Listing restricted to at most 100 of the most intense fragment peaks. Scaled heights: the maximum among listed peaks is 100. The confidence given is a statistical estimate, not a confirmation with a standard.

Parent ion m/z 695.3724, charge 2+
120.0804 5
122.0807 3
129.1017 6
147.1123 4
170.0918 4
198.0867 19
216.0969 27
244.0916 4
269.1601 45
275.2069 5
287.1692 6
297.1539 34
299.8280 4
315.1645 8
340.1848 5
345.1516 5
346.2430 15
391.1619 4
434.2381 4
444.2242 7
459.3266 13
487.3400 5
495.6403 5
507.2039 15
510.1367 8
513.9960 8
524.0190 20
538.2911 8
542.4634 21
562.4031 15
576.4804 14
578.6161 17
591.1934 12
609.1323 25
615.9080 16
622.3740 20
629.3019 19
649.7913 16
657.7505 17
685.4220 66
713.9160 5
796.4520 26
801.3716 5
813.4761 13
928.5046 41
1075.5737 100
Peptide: GGTVFDQPELAKK - 0.99
PTMs: none | Theoretical neutral mass: 1388.7300 Da | Explained intensity: 56% | Cleavages seen: 9 of 12 | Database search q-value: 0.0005 | Observed mass: 1388.730 Da
Interpreted peaks: y9+ = 1075.5737 | y6+ = 685.4220 | y8+ = 928.5046 | b4-H2O+ = 297.1539 | b3+ = 216.0969 | y7-NH3+ = 796.4520 | b3-H2O+ = 198.0867 | y3+ = 346.2430 | y7+ = 813.4761 | y4+ = 459.3266 | b4+ = 315.1645 | y9++ = 538.2911 | b5-H2O+ = 444.2242 | a4+ = 287.1692 | y1-H2O+ = 129.1017 | int. PEL = 340.1848 | y2+ = 275.2069 | imm F = 120.0804 | int. FDQ = 391.1619 | int. DQ = 244.0916 | y1+ = 147.1123

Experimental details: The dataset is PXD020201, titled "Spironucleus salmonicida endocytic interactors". organism=Spironucleus salmonicida. Proteolysis was carried out with trypsin. The instrument was Orbitrap Fusion Lumos.